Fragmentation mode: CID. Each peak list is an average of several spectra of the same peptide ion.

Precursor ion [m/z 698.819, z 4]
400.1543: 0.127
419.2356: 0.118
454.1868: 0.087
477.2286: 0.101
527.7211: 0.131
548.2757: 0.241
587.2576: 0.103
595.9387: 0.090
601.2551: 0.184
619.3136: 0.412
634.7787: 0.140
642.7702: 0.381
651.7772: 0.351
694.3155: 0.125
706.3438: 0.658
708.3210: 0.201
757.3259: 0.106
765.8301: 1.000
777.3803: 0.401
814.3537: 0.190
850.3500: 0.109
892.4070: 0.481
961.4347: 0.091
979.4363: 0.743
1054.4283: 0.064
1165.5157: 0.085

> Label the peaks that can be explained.
b13++ at 765.8301, y9 at 979.4363, y6 at 706.3438, y8 at 892.4070, y5 at 619.3136, y7 at 777.3803, b11-H2O++ at 642.7702, b11++ at 651.7772, y4 at 548.2757, b12++ at 708.3210, b14++ at 814.3537, b10++ at 601.2551, b9++ at 527.7211, b3 at 400.1543, precursor-H2O++++ at 694.3155, y3 at 419.2356, b7 at 850.3500, b13-NH3++ at 757.3259, FTID internal at 477.2286, y9-H2O at 961.4347, b8++ at 454.1868, y10 at 1165.5157, b9 at 1054.4283

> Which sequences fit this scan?
1. DFHGQQHGFFTIDPWSDASAELMR (confident, 99%)

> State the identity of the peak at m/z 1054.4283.
That peak, m/z 1054.4283, is b9: the first 9 residues (DFHGQQHGF), charge 1+.